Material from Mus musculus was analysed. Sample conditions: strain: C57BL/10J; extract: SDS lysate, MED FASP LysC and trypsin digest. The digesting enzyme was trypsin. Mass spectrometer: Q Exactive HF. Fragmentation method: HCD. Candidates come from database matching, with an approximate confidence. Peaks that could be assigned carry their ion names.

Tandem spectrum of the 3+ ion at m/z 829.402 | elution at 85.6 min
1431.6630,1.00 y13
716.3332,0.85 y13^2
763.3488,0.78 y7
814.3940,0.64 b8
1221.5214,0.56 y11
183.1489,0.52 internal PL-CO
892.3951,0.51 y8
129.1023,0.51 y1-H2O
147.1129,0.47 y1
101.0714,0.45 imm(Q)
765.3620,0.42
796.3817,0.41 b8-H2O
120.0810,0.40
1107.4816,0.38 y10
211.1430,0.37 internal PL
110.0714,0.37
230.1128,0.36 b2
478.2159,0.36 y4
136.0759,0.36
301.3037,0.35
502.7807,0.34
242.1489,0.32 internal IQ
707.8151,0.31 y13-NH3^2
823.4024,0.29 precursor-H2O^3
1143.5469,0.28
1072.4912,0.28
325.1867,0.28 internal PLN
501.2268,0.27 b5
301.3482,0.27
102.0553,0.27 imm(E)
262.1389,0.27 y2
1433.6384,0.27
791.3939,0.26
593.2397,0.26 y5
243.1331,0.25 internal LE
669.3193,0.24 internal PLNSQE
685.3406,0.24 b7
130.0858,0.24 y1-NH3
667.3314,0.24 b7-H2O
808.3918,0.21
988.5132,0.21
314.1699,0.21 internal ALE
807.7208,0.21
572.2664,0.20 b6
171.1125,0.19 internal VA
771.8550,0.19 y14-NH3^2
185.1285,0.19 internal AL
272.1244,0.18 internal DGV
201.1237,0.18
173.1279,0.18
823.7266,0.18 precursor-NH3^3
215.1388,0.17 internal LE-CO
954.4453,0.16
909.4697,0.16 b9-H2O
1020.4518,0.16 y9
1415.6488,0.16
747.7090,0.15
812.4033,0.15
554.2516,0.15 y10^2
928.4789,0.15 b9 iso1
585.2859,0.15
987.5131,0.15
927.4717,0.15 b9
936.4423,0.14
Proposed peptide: TQDGVALEIQPLNSQEGLDSEDK (confidence 0.99)
Chemical formula: C103H168N28O43
Calculated mass: 2485.1820 Da
From protein: Plasma membrane calcium-transporting ATPase 4 (Atp2b4, Q6Q477)
Location: 316-338
Protein's organism: Mus musculus
Residues whose order the peaks leave open: T1-Q2, D3-V5, P11-L12, G17-L18, S20-E21